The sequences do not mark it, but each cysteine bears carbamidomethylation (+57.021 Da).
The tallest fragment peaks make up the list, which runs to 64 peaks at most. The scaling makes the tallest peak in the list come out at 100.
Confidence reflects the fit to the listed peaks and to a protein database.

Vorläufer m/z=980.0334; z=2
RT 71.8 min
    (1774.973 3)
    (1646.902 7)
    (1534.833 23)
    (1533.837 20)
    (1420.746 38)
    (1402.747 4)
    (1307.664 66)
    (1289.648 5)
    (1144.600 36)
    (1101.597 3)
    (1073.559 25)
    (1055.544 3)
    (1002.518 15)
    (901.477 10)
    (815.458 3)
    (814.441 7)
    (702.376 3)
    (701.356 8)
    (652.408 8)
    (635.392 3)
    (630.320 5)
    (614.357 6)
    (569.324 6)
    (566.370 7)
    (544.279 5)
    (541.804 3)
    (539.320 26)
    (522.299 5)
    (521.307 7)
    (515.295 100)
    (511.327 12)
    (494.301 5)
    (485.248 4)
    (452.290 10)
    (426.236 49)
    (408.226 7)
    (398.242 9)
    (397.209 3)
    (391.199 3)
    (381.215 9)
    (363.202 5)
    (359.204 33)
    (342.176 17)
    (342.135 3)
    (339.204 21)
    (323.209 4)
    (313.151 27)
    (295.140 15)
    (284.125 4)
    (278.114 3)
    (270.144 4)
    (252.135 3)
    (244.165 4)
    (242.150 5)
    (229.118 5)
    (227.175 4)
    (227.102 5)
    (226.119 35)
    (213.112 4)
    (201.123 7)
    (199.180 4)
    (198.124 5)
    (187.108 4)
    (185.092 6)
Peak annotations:
y(3) +PSR 359.204
y(5) +GV 515.295
y(6) +D 630.320
y(7) +A 701.356
y(8) +L 814.441
y(9) +S 901.477
y(10) +T 1002.518
y(11) +A 1073.559
y(12) +A 1144.600
y(13) +Y 1307.664
y(14) +I 1420.746
y(15) +L 1533.837
y(16) +L 1646.902
y(17) +Q 1774.973
b(2) +SP 185.092
b(3) +Q 313.151
b(4) +L 426.236
b(5) +L 539.320
b(6) +I 652.408
y(3)-NH3 342.176
y(11)-H2O 1055.544
y(13)-H2O 1289.648
y(14)-H2O 1402.747
b(3)-H2O 295.140
b(4)-H2O 408.226
b(5)-H2O 521.307
b(5)-NH3 522.299
a(4) 398.242
a(5) 511.327
int PQ-CO 198.124
int LL-CO 199.180
int SL 201.123
int PQ 226.119
int LL 227.175
int QL 242.150
int PQL 339.204
int PQLL 452.290
y(15) isotope 1534.833
Likeliest peptide: SPQLLIYAATSLADGVPSR (confident, 99%)
Mods: none
Chemical formula: C87H143N23O28
Mass error: +2.5 ppm
Cleavages seen: 14 of 18
Neutral mass: 1958.052 Da

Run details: The proteins were cleaved with trypsin. Spectra were acquired by HCD fragmentation; the instrument was Q Exactive.